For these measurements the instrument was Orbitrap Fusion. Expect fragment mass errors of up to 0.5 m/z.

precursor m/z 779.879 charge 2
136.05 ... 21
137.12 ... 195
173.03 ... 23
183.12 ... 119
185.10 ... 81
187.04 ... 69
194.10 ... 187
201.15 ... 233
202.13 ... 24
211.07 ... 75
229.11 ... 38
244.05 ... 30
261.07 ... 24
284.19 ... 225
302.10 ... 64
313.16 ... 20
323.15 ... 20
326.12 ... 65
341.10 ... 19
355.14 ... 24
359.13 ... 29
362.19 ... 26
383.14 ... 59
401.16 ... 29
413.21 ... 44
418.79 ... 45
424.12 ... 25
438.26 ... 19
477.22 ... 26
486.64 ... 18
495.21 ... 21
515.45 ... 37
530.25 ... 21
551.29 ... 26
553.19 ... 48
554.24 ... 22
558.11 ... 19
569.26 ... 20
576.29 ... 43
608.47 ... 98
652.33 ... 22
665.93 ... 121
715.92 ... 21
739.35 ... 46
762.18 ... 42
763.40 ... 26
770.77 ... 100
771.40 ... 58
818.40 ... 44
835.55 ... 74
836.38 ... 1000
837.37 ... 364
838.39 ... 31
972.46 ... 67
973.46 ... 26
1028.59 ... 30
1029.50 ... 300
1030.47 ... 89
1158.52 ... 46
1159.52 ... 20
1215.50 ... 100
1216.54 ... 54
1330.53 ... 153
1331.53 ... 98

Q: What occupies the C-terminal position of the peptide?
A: The residue is arginine (R).

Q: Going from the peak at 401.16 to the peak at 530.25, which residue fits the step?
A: The observed gap, 129.09, agrees with the residue mass of glutamate (E), 129.04.

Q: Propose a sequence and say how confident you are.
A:
  EVDGEGK[Label:13C(6)15N(2)]PYYEVR[Label:13C(6)15N(4)] (0.99)

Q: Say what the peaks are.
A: 136.05 [imm(Y)] | 185.10 [y1] | 201.15 [a2] | 211.07 [b2-H2O] | 229.11 [b2] | 284.19 [y2] | 326.12 [b3-H2O] | 383.14 [b4-H2O] | 401.16 [b4] | 413.21 [y3] | 418.79 [y6^2] | 530.25 [b5] | 569.26 [b6-H2O] | 576.29 [y4] | 608.47 [y10^2] | 665.93 [y11^2] | 739.35 [y5] | 770.77 [p-H2O^2] | 818.40 [y6-H2O] | 836.38 [y6] | 837.37 [y6 iso1] | 972.46 [y7] | 973.46 [y7 iso1] | 1029.50 [y8] | 1030.47 [y8 iso1] | 1158.52 [y9] | 1159.52 [y9 iso1] | 1215.50 [y10] | 1216.54 [y10 iso1] | 1330.53 [y11] | 1331.53 [y11 iso1]